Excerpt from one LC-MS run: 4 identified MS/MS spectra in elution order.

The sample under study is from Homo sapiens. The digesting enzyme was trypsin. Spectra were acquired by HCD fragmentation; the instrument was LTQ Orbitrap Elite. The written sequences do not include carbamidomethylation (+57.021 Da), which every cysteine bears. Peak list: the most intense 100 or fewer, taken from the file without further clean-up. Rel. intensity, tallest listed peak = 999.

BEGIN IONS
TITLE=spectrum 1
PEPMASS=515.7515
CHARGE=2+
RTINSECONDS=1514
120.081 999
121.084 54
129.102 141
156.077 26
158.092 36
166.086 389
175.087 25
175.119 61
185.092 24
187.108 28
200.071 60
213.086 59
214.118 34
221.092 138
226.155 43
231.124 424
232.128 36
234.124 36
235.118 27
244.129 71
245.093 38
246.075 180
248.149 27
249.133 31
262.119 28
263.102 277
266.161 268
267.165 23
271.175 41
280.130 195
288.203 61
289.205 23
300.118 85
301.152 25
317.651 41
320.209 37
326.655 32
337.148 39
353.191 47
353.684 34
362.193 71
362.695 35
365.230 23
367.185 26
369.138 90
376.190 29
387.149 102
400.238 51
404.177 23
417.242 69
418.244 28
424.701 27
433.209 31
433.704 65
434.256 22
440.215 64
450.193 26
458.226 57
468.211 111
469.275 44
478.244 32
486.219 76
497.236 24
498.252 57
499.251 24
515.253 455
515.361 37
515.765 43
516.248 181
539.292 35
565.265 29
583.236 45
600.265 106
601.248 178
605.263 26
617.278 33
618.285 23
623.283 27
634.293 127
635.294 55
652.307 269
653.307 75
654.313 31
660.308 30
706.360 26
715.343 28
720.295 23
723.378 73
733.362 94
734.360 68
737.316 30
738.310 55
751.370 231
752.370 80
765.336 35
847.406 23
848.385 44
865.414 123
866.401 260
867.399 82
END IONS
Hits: {"KHPDSSVNF": "very high, 98%"}
Modifications: none | Chemical formula: C45H67N13O15 | Calculated mass: 1029.4880 Da | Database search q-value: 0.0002 | Measured neutral mass: 1029.488 Da
Peak identities:
120.081 Imm-F
121.084 Imm-F isotope
166.086 y1
185.092 internal PD-CO
187.108 internal SV
213.086 internal PD
214.118 internal VN
235.118 internal HP
248.149 b2-H2O
249.133 b2-NH3
262.119 y2-H2O
263.102 y2-NH3
266.161 b2
267.165 b2 isotope
280.130 y2
300.118 internal PDS
301.152 internal SVN
317.651 b6-H2O++
326.655 b6++
367.185 b7-H2O++
376.190 b7++
387.149 internal PDSS
424.701 b8-NH3++
433.209 b8++
478.244 b4
486.219 internal PDSSV
565.265 b5
600.265 internal PDSSVN
634.293 b6-H2O
635.294 b6-H2O isotope
652.307 b6
653.307 b6 isotope
654.313 b6 2nd isotope
723.378 a7
733.362 b7-H2O
734.360 b7-H2O isotope
751.370 b7
752.370 b7 isotope
765.336 y7
847.406 b8-H2O
848.385 b8-NH3
865.414 b8

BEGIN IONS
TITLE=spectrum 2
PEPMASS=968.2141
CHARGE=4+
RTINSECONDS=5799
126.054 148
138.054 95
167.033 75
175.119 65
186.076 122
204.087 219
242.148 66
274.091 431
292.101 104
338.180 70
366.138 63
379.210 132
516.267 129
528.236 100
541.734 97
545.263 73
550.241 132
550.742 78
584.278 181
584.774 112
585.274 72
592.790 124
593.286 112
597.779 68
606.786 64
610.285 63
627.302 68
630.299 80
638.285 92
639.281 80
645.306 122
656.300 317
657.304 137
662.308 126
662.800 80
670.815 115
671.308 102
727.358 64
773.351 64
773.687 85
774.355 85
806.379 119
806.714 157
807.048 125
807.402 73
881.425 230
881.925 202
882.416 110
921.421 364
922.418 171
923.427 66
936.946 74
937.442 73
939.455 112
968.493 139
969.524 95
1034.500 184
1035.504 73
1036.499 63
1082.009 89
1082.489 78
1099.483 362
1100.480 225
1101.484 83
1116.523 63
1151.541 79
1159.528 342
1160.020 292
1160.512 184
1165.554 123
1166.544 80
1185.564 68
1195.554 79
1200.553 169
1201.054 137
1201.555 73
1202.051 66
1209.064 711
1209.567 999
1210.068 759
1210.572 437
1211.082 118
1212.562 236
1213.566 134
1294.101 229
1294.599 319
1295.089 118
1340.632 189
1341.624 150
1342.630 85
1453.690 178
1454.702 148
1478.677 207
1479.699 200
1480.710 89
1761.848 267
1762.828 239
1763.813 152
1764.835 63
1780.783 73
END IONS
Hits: {"VTHPGYDTGNGIQLPGTSGQQPSVGQQMIFEEHGFR": "very high, 99%"}
Modifications: none | Chemical formula: C168H253N49O55S | Calculated mass: 3868.8227 Da | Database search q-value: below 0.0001 | Measured neutral mass: 3868.827 Da
Peak identities:
175.119 y1
242.148 internal IQ
338.180 b3
379.210 y3
516.267 y4
541.734 b11-NH3++
550.241 b11++
550.742 b11++ isotope
597.779 b12-H2O++
606.786 b12++
627.302 y5-H2O
645.306 y5
662.308 b13-NH3++
670.815 b13++
727.358 b14++
774.355 y6
806.379 y22+++
806.714 y22+++ isotope
807.048 y22+++ 2nd isotope
881.425 y15++
881.925 y15++ isotope
921.421 y7
922.418 y7 isotope
923.427 y7 2nd isotope
936.946 y16-NH3++
937.442 y16-NH3++ isotope
1034.500 y8
1035.504 y8 isotope
1036.499 y8 2nd isotope
1099.483 b11
1100.480 b11 isotope
1101.484 b11 2nd isotope
1151.541 y21-H2O++
1165.554 y9
1195.554 b12-NH3
1200.553 y22-NH3++
1201.054 y22-NH3++ isotope
1201.555 y22-NH3++ 2nd isotope
1202.051 y22-NH3++ 3rd isotope
1209.064 y22++
1209.567 y22++ isotope
1210.068 y22++ 2nd isotope
1210.572 y22++ 3rd isotope
1212.562 b12
1213.566 b12 isotope
1340.632 b13
1341.624 b13 isotope
1342.630 b13 2nd isotope
1453.690 b14
1454.702 b14 isotope
1478.677 y12
1761.848 y15

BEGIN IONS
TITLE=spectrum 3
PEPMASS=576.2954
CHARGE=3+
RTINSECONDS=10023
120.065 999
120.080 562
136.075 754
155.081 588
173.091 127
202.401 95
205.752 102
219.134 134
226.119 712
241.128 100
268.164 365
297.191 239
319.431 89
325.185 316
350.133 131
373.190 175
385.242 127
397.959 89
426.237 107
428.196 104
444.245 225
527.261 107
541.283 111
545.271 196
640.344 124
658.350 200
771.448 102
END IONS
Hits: {"ATLVCLISDFYPGAVT": "very high, 99%"}
Modifications: only the fixed ones | Chemical formula: C79H123N17O24S | Calculated mass: 1725.8648 Da | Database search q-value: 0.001 | Measured neutral mass: 1725.864 Da
Peak identities:
120.065 y1
120.080 Imm-F
136.075 Imm-Y
155.081 b2-H2O
173.091 b2
219.134 y2
226.119 internal PGA
268.164 b3-H2O
325.185 internal PGAV
350.133 internal SDF
373.190 internal LVC
385.242 b4
426.237 y5-H2O
444.245 y5
527.261 b5-H2O
545.271 b5
640.344 b6-H2O
658.350 b6
771.448 b7

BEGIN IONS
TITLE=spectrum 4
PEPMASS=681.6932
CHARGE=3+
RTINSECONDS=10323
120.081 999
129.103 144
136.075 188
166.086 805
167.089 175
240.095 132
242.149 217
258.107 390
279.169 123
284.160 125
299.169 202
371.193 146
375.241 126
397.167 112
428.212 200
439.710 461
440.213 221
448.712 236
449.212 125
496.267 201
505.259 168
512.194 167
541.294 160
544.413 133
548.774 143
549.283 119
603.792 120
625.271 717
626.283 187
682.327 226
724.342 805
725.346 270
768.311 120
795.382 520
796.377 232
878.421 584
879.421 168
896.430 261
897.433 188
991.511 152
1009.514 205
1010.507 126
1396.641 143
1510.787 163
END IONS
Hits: {"HQMDLVATLSQLGLQELF": "very high, 99%"}
Modifications: none | Chemical formula: C91H147N23O28S | Calculated mass: 2042.0507 Da | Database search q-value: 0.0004 | Measured neutral mass: 2042.058 Da
Peak identities:
120.081 Imm-F
166.086 y1
167.089 y1 isotope
240.095 internal QE-H2O
242.149 internal QL
258.107 internal QE
279.169 y2
299.169 internal QLG
371.193 internal LQE
397.167 b3
428.212 internal GLQE
439.710 b8-H2O++
440.213 b8-H2O++ isotope
448.712 b8++
449.212 b8++ isotope
505.259 b9++
512.194 b4
548.774 b10++
603.792 b11-H2O++
625.271 b5
724.342 b6
725.346 b6 isotope
795.382 b7
878.421 b8-H2O
879.421 b8-H2O isotope
896.430 b8
897.433 b8 isotope
991.511 b9-H2O
1009.514 b9